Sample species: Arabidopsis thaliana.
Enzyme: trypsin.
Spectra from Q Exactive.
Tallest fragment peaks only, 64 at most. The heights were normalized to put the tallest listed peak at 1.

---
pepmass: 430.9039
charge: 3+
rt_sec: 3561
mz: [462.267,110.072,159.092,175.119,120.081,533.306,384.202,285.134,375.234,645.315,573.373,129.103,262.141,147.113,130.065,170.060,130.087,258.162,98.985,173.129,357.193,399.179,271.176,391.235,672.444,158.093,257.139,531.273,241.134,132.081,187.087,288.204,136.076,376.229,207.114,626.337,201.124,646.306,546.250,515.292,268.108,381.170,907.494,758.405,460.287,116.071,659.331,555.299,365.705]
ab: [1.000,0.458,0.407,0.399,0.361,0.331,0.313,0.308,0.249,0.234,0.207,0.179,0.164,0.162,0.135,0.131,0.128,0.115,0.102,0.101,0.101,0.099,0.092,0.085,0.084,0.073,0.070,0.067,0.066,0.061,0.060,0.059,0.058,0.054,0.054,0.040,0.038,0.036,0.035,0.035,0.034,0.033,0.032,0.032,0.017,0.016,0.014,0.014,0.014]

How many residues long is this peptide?
Peptide length = 11 residues.

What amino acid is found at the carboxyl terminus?
Arginine [R].

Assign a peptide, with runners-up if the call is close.
VFHFNLASSIR - 0.99

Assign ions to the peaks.
y1 175.12, y2 288.20, y3 375.23, y4 462.27, y5 533.31, y8 907.49, b3 384.20, b4 531.27, b5 645.32, b6 758.41, y1-NH3 158.09, y2-NH3 271.18, y5-H2O 515.29, b4-H2O^2 257.14, int SI-CO 173.13, int SI 201.12, int FH 285.13, int HFN 399.18, int FHFN 546.25, immonium H 110.07, immonium F 120.08